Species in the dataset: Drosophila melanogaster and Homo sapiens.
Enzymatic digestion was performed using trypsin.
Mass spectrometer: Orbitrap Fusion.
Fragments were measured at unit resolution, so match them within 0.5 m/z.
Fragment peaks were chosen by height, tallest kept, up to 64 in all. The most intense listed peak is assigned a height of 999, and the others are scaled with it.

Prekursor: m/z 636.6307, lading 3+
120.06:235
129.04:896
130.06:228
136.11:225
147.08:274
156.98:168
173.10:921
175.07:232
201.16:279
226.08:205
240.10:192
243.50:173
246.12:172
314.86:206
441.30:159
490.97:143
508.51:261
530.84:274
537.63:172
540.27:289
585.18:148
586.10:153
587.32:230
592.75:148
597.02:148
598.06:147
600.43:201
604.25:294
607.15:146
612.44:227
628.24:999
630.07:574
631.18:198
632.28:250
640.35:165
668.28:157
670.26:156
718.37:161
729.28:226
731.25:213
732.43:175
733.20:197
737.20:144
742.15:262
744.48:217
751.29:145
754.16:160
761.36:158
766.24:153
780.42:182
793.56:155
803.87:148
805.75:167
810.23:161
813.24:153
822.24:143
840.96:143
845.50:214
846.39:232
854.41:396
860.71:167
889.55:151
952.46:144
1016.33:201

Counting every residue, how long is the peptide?
Number of residues: 17.

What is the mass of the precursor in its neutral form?
1906.870 Da, from (m/z − 1.00728) × 3.

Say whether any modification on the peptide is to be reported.
Modified: yes (oxidation on M11).

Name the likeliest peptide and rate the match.
#1 SINSDDKSNAM(ox)TPLENR (0.99)

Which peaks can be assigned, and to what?
y5 = 628.24 | a2 = 173.10 | y15^2+ = 854.41 | b2 = 201.16 | y1 = 175.07 | y6 = 729.28 | y1-H2O = 156.98 | b15^2+ = 810.23

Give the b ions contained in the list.
b2 and b15.

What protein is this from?
Regulatory protein zeste (Dmel\CG15107, A0A0B4KFV4, Drosophila melanogaster), residues 79 to 95.

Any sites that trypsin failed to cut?
After K7; 1 in total.

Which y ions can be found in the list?
y1, y5, y6 and y15.